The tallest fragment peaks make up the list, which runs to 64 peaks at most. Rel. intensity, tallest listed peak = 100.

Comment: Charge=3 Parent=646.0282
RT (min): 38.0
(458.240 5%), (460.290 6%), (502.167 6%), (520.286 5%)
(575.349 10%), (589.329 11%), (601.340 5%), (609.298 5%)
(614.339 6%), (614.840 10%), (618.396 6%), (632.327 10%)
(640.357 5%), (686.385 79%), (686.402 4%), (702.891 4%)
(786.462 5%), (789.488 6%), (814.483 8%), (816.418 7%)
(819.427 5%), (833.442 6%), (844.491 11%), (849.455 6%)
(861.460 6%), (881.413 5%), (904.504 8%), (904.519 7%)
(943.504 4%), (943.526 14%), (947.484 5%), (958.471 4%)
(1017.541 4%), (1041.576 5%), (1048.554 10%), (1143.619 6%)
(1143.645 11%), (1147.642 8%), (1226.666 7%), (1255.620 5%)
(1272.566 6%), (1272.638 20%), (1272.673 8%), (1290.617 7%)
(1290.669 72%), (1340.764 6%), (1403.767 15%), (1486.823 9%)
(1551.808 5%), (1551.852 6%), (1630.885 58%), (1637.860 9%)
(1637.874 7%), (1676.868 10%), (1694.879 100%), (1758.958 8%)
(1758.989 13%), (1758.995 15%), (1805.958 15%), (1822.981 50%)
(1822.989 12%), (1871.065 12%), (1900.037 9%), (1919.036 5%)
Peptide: LKGSFIM[Oxidation]SLEKPETIAR, 0.99
Mass error: +6.6 ppm | Share of listed intensity explained: 61%
What each peak is: y4 = 460.29, y9-NH3²⁺ = 520.29, y5 = 589.33, p-NH3³⁺ = 640.36, y6 = 686.39, y7 = 814.48, y14²⁺ = 819.43, y8 = 943.53, y10 = 1143.65, y11-H2O = 1272.67, y11 = 1290.67, y12 = 1403.77, y13-CH4SO = 1486.82, y15-CH4SO = 1630.89, y14 = 1637.86, y15-H2O = 1676.87, y15 = 1694.88, y16-CH4SO = 1758.99, y16-NH3 = 1805.96, y16 = 1822.98

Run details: The specimen is from Chryseobacterium nematophagum. Sample details: material: culture supernatant (secreted proteins); time: overnight culture; extract: TCA precipitation. Cleavage enzyme: trypsin. The peptides were measured on timsTOF HT.